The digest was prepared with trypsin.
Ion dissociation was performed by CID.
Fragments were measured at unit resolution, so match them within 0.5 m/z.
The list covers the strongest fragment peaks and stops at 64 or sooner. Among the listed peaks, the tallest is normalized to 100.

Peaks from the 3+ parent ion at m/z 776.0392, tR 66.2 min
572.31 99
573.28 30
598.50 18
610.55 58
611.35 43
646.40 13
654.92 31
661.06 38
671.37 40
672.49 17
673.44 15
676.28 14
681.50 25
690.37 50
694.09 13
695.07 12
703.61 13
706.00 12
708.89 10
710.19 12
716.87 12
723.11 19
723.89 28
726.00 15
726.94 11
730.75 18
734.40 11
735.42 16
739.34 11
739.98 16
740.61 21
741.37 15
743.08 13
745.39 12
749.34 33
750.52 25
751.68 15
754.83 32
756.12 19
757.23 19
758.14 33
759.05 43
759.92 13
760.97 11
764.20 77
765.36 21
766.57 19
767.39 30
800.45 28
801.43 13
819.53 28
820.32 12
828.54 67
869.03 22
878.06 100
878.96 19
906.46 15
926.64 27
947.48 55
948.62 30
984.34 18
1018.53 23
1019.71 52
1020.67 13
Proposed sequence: C[Carbamidomethyl]QADSPNTHIALAFEVPGGWR
ID confidence: confident, 99%
Calculated mass: 2325.0960 Da | Mass error: -0.1 ppm | Intensity explained: 45% | Backbone bonds with an ion: 7 of 20 | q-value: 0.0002 | Precursor neutral mass: 2325.096 Da | Order not fixed by the main ion series: C1-Q2, A3-A11, P17-R21
Peak labels:
572.31  y5
573.28  y5 isotope
598.50  b11++
654.92  b12++
671.37  y6
672.49  y6 isotope
690.37  b13++
764.20  b14++
800.45  y7
801.43  y7 isotope
828.54  b15++
878.06  b16++
926.64  y17++ or b17++
947.48  y8
948.62  y8 isotope
1018.53  y9
1019.71  y19++